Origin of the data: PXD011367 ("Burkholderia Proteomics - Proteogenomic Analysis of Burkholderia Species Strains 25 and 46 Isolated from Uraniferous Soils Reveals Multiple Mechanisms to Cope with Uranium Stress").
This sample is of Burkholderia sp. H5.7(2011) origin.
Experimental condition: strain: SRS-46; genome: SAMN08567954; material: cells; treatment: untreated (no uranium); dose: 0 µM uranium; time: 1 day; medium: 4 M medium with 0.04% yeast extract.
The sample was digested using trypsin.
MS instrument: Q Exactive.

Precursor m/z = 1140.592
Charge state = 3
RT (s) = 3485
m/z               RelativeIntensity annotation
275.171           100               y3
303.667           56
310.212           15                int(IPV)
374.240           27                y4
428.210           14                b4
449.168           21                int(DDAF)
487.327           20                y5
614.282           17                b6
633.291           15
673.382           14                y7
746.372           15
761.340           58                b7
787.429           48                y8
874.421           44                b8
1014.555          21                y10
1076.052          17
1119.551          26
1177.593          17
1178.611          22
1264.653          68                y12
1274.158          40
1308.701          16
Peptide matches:
1. ALQDDAFIPVISPIGFGEDGLSYNINADLVAGK | fairly confident, 90%
Modifications: none
Molecular formula: C155H239N37O50
Calculated monoisotopic mass: 3418.7297 Da
Bond coverage: 11 of 32
Neutral mass: 3418.754 Da
Residues the ladder does not order: A1-D4, D5-A6, P9-L21, S22-Y23, N24-I25, A27-D28, A31-K33